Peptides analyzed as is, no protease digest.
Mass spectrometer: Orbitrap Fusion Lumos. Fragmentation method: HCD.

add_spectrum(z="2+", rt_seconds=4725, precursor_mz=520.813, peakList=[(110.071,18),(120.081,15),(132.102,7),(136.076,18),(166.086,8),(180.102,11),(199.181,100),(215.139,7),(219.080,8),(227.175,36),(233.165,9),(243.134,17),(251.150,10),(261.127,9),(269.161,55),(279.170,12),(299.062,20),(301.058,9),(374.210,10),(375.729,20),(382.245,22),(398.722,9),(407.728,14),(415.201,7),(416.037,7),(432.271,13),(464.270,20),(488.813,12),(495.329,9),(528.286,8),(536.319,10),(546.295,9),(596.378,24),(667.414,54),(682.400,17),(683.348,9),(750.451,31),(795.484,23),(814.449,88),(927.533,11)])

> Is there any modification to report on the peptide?
The answer is yes: oxidation on M3.

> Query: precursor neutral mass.
Applying (m/z − 1.00728) × 2 yields 1039.611 Da.

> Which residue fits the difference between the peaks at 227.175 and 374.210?
Spacing 147.035 -> methionine (M) with oxidation, residue mass 147.035.

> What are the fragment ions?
{"imm. H": 110.071, "y1": 132.102, "a2": 199.181, "internal TI": 215.139, "internal M[+15.9949]A": 219.080, "b2": 227.175, "y2-H2O": 251.150, "internal LM[+15.9949]": 261.127, "y2": 269.161, "b3": 374.210, "y7-CH4SO(2+)": 375.729, "y3": 382.245, "y7-H2O(2+)": 398.722, "y7(2+)": 407.728, "y8-CH4SO(2+)": 432.271, "y8(2+)": 464.270, "parent-CH4SO(2+)": 488.813, "y4": 495.329, "b5-H2O": 528.286, "b5": 546.295, "y5": 596.378, "y6": 667.414, "y7-CH4SO": 750.451, "y7": 814.449, "y8": 927.533}

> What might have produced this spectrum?
LLM[+15.9949]ATILHL, probability 99%